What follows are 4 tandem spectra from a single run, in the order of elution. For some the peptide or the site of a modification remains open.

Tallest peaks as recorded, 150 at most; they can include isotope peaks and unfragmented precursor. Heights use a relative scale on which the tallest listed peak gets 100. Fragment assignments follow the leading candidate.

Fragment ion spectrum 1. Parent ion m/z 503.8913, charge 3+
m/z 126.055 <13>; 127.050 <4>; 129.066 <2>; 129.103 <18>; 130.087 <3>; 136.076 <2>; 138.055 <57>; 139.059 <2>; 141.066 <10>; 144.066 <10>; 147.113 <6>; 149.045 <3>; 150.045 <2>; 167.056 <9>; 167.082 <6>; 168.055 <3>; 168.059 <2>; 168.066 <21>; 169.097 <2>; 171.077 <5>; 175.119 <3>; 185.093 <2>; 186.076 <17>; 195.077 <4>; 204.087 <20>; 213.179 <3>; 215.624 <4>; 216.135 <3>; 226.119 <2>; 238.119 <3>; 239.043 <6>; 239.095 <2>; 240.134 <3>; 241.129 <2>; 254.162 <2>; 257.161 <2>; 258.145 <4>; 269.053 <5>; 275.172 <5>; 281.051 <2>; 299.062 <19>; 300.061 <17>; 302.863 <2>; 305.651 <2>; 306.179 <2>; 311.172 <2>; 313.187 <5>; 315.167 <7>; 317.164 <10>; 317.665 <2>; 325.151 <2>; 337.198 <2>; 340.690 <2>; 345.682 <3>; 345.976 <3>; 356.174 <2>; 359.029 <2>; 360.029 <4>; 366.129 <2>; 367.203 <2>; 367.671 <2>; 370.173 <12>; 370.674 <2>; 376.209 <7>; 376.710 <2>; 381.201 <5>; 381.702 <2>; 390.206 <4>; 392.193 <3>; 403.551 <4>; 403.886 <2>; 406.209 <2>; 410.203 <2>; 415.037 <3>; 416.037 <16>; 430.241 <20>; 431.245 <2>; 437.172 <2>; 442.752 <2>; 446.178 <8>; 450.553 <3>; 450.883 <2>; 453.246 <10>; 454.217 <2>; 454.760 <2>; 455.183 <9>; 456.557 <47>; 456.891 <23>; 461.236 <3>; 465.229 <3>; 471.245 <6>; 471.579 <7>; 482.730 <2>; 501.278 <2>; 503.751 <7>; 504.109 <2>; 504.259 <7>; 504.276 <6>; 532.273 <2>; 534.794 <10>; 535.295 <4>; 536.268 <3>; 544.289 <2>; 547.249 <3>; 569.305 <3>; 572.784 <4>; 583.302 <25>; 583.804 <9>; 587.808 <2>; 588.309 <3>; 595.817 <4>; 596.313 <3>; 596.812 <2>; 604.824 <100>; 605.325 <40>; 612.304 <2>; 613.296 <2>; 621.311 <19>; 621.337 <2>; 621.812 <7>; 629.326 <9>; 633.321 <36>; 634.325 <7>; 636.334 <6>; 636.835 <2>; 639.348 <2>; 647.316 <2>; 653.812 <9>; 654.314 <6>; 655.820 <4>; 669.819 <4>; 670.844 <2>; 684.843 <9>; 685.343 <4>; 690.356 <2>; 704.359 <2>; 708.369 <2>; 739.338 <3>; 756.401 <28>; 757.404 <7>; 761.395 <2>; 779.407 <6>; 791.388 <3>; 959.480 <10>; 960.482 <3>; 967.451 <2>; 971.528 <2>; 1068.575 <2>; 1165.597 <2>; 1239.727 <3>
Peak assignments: [(621.311, "y11++"), (129.103, "y1-H2O"), (629.326, "y6"), (315.167, "y6++"), (621.812, "y11++ isotope"), (147.113, "y1"), (171.077, "b2-H3PO4"), (269.053, "b2"), (275.172, "y2"), (655.820, "y12-H3PO4++"), (572.784, "y10++"), (258.145, "y2-NH3"), (130.087, "y1-NH3"), (461.236, "y4"), (532.273, "y5"), (257.161, "y2-H2O"), (612.304, "y6-NH3")]
Putative IDs:
  TS(ph)PTREEPAGEQK (90%)
Molecular formula: C58H97N18O27P | Matched intensity: 10% | Cleavages seen: 7 of 12 | Protein's organism: Homo sapiens | Order taken from the database: T1-S2, T4-E7, G10-E11

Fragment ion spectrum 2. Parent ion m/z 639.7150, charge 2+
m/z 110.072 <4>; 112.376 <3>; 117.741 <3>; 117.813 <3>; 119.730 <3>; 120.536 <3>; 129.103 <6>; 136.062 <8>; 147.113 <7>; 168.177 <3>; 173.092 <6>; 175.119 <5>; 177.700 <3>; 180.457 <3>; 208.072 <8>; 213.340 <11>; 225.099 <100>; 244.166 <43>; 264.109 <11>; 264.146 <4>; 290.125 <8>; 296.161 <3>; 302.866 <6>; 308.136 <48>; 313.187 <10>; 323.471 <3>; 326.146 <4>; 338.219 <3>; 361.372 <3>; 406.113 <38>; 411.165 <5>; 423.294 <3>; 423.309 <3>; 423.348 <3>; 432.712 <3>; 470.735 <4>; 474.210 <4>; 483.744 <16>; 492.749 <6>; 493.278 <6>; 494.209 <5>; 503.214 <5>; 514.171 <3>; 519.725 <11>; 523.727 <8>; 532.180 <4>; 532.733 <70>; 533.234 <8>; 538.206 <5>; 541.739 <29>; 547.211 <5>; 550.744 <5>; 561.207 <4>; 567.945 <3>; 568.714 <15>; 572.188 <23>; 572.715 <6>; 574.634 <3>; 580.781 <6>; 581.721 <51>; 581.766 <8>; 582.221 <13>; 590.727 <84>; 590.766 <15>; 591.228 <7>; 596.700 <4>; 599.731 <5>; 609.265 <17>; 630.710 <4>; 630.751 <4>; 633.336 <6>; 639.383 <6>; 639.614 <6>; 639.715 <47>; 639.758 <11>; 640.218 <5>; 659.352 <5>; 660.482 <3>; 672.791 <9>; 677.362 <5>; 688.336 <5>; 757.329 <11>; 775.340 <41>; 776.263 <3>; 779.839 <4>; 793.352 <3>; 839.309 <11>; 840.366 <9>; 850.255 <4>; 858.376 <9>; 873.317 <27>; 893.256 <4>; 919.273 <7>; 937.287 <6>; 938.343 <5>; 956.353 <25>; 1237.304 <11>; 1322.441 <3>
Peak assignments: [(225.099, "b2"), (590.727, "p-H3PO4++"), (308.136, "b3-H3PO4"), (639.715, "p++"), (244.166, "y2"), (775.340, "y7-H3PO4"), (406.113, "b3"), (873.317, "y7"), (956.353, "y8-H3PO4"), (572.188, "b5-H3PO4"), (609.265, "y5"), (313.187, "y3-H3PO4"), (591.228, "p-H3PO4++ isotope"), (147.113, "y1"), (129.103, "y1-H2O"), (937.287, "b8-H3PO4"), (547.211, "y9-H3PO4++"), (411.165, "y3"), (640.218, "p++ isotope"), (110.072, "imm. H"), (630.710, "p-H2O++"), (850.255, "b7-H2O"), (776.263, "y6")]
Putative IDs:
  SHT(ph)PS(ph)PTS(ph)PK (98%)
Molecular formula: C44H74N13O25P3 | Matched intensity: 49% | Cleavages seen: 7 of 9 | Protein's organism: Homo sapiens | Order taken from the database: S1-H2, P6-T7

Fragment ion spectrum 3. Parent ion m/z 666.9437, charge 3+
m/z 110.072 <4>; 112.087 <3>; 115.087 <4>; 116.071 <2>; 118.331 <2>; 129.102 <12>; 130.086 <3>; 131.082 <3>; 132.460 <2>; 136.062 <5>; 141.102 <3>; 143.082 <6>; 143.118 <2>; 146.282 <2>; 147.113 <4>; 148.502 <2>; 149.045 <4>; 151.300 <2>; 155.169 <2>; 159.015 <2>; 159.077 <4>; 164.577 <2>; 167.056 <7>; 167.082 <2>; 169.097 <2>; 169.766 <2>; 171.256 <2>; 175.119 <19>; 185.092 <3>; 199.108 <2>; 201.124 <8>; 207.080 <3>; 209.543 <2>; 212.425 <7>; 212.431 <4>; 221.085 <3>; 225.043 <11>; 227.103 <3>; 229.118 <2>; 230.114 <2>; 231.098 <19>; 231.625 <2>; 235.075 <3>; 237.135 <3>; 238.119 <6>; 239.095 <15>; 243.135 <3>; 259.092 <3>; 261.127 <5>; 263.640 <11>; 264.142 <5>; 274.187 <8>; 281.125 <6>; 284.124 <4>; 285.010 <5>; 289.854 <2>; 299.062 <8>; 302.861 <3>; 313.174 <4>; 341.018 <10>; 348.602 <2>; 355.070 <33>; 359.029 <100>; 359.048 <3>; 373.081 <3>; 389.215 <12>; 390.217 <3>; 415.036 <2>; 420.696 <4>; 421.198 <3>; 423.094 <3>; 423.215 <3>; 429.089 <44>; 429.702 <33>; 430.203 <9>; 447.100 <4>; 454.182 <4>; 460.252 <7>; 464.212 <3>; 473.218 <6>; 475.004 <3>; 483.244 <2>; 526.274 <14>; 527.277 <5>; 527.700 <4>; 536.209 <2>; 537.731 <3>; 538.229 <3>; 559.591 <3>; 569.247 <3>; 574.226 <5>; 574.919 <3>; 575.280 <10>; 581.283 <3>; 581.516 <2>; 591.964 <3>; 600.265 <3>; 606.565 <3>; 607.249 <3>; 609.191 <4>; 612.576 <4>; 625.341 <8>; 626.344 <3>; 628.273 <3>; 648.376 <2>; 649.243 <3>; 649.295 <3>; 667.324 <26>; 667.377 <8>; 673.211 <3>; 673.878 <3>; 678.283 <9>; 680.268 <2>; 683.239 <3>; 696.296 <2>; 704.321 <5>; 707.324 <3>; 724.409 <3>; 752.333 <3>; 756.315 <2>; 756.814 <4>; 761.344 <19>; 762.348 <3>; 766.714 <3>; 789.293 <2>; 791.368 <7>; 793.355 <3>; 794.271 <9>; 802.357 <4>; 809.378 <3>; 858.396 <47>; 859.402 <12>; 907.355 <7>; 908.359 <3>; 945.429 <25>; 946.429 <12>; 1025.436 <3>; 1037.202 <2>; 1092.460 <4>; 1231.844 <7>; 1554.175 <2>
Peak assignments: [(858.396, "y8"), (429.702, "y8++"), (945.429, "y9"), (175.119, "y1"), (761.344, "y7"), (859.402, "y8 isotope"), (946.429, "y9 isotope"), (575.280, "y5"), (794.271, "b8"), (430.203, "y8++ isotope"), (274.187, "y2"), (907.355, "b9"), (460.252, "y4"), (473.218, "y9++"), (143.082, "b2"), (704.321, "y6"), (284.124, "int PGE"), (115.087, "a2"), (420.696, "y8-H2O++"), (609.191, "b6"), (1092.460, "y10"), (908.359, "b9 isotope"), (112.087, "imm. R-NH3"), (809.378, "b9-H3PO4"), (421.198, "y8-H2O++ isotope"), (464.212, "y9-H2O++"), (538.229, "y10-H2O++ isotope"), (762.348, "y7 isotope"), (537.731, "y10-H2O++"), (230.114, "b3"), (696.296, "b8-H3PO4")]
Putative IDs:
  AASS(ph)PDGQLM(ox)SPGEN(deam)GEVR (50%)
  none of these (50%)

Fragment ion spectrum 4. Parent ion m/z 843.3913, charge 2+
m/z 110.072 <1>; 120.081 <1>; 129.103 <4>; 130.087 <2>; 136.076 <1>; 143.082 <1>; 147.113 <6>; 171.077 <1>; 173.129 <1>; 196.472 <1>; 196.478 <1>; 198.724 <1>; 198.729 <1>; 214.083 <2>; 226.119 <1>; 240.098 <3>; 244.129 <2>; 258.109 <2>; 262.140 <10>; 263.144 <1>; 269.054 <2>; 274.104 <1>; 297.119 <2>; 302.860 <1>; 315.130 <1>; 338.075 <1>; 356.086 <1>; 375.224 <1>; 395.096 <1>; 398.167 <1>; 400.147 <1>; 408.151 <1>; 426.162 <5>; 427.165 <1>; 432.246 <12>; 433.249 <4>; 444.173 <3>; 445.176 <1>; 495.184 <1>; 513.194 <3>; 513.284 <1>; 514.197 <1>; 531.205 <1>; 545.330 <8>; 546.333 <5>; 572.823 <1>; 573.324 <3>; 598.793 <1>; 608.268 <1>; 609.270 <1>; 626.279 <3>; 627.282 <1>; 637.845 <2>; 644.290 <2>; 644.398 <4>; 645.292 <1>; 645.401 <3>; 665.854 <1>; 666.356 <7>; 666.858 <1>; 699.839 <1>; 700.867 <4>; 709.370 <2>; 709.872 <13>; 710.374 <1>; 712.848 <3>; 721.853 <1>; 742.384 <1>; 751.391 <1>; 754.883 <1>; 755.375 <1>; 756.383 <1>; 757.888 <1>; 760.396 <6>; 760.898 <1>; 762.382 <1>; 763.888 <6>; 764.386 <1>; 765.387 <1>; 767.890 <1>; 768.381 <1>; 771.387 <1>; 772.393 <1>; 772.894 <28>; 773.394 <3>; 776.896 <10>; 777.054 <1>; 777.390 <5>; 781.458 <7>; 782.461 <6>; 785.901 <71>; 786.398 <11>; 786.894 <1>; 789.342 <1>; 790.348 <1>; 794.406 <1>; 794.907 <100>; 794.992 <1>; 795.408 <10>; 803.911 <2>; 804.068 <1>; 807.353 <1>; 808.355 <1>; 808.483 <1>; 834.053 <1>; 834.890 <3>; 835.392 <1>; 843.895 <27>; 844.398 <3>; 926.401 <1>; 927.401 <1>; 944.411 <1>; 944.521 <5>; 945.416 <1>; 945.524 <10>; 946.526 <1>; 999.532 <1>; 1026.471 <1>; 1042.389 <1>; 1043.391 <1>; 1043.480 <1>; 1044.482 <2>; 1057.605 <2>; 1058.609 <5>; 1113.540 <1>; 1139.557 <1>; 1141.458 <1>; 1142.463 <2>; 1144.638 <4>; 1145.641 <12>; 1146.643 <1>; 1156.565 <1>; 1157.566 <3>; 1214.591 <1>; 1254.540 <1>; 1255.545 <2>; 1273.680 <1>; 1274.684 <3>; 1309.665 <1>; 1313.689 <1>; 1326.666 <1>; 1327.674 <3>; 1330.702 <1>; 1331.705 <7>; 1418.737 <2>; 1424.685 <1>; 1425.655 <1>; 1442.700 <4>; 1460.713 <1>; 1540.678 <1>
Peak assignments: [(432.246, "y4"), (262.140, "y2"), (545.330, "y5"), (781.458, "y7"), (147.113, "y1"), (782.461, "y7 isotope"), (944.521, "y8"), (546.333, "y5 isotope"), (644.398, "y6"), (1144.638, "y10"), (129.103, "y1-H2O"), (433.249, "y4 isotope"), (645.401, "y6 isotope"), (444.173, "b5-H3PO4"), (709.370, "y13++"), (130.087, "y1-NH3"), (1057.605, "y9"), (269.054, "b2"), (244.129, "y2-H2O"), (258.109, "b3-H3PO4"), (644.290, "b7-H3PO4"), (375.224, "y3"), (263.144, "y2 isotope"), (807.353, "b8-H3PO4"), (1043.480, "b10-H3PO4"), (171.077, "b2-H3PO4"), (665.854, "y12++"), (944.411, "b9-H3PO4"), (1330.702, "y12"), (274.104, "int SGE"), (1043.391, "b9 isotope"), (645.292, "b7-H3PO4 isotope"), (808.355, "b8-H3PO4 isotope"), (445.176, "b5-H3PO4 isotope"), (110.072, "imm. H"), (1156.565, "b11-H3PO4"), (794.406, "p-H3PO4++"), (395.096, "b4-H2O"), (1042.389, "b9"), (1141.458, "b10"), (531.205, "b6-H3PO4"), (136.076, "imm. Y"), (1254.540, "b11"), (338.075, "b3-H2O"), (315.130, "b4-H3PO4"), (1273.680, "y11"), (356.086, "b3"), (1326.666, "b13-H3PO4"), (572.823, "y10++"), (513.284, "int LYHV")]
Putative IDs:
  S(ph)TSGESLYHVLGLDK (65%)
  ST(ph)SGESLYHVLGLDK (35%)
Too few site-determining ions to place the modification firmly.
Protein's organism: Homo sapiens

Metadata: Source species: Homo sapiens. Recorded for this sample: material: brain tissue, entorhinal cortex; clinical group: Alzheimer's disease (Braak stage III-IV); extract: Fe(III)-IMAC phosphopeptide enrichment. Digested with trypsin. Spectra were acquired by HCD fragmentation; the instrument was Q Exactive HF.